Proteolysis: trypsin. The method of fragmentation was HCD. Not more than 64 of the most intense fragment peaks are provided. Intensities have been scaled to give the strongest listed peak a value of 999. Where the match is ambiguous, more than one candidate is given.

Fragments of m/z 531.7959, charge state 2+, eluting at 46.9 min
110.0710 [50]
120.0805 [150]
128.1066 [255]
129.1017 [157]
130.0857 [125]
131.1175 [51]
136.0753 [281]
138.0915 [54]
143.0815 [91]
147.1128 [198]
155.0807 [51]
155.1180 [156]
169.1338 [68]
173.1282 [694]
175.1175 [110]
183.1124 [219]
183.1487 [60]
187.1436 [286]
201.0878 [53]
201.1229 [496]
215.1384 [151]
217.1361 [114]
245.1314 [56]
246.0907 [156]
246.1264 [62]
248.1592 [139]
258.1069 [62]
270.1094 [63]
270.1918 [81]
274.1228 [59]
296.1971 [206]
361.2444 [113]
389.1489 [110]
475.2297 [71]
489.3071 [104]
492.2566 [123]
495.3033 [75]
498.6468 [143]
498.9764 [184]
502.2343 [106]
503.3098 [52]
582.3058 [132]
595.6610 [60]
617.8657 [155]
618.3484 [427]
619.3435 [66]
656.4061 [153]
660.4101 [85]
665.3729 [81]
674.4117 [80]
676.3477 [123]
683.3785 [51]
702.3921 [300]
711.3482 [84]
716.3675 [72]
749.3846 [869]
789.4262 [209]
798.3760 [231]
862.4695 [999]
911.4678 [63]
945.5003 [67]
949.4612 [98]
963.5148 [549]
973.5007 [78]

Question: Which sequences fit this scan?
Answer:
* VTLMEQLTK (0.99)

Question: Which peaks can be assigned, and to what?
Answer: y7 862.4695; y6 749.3846; a2 173.1282; y8 963.5148; b2 201.1229; y5 618.3484; int TL-CO 187.1436; b2-H2O 183.1124; b3-H2O 296.1971; y1 147.1128; y1-H2O 129.1017; int TL 215.1384; y2 248.1592; y1-NH3 130.0857; int LM-CO 217.1361; y3 361.2444; int MEQ 389.1489; int LMEQ 502.2343; y4 489.3071; y8-H2O 945.5003; int EQ 258.1069; int LM 245.1314
Likely interfering peptide: RIPQSTLSEFYPR/3 at m/z 531.95, with y1 175.1175; b2 270.1918; b4 495.3033; y4 582.3058; b6 683.3785; y5 711.3482; y6 798.3760; y7 911.4678